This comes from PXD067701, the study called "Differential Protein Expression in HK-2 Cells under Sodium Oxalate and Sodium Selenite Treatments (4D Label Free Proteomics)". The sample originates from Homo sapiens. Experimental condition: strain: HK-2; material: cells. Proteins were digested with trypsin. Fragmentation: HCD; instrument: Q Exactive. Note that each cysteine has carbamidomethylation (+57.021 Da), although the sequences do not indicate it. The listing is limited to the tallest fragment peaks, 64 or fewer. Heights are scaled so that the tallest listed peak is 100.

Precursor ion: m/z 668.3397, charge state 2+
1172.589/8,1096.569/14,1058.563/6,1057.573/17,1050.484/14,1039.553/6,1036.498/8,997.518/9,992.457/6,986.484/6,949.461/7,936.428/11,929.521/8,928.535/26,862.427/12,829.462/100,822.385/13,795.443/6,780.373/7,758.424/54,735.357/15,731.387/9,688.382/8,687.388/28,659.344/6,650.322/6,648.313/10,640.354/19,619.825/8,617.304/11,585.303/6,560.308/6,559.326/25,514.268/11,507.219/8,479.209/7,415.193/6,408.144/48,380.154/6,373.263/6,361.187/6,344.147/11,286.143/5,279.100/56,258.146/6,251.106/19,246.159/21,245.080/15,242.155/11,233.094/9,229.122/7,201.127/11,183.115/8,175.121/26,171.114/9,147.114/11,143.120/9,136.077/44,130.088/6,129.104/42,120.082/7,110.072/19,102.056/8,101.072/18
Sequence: YDEVAAQGEVVR (99%)
PTMs: none
Molecular formula: C57H90N16O21
Calculated monoisotopic mass: 1334.6466 Da
Share of listed intensity explained: 60%
Taxon: Homo sapiens
Observed mass: 1334.665 Da
Peptide ends: one end was not made by the enzyme
Ion assignments: immonium Q at 101.072, immonium E at 102.056, immonium Y at 136.077, int. VA-CO at 143.120, int. VA at 171.114, y1 at 175.121, int. EV-CO at 201.127, int. EV at 229.122, int. VAA at 242.155, int. DE at 245.080, a2 at 251.106, b2 at 279.100, int. GEV at 286.143, int. DEV at 344.147, y3 at 373.263, a3 at 380.154, b3 at 408.144, b4 at 507.219, y5 at 559.326, y6 at 687.388, y7 at 758.424, y8 at 829.462, y9 at 928.535, y10-H2O at 1039.553, y10 at 1057.573, y11 at 1172.589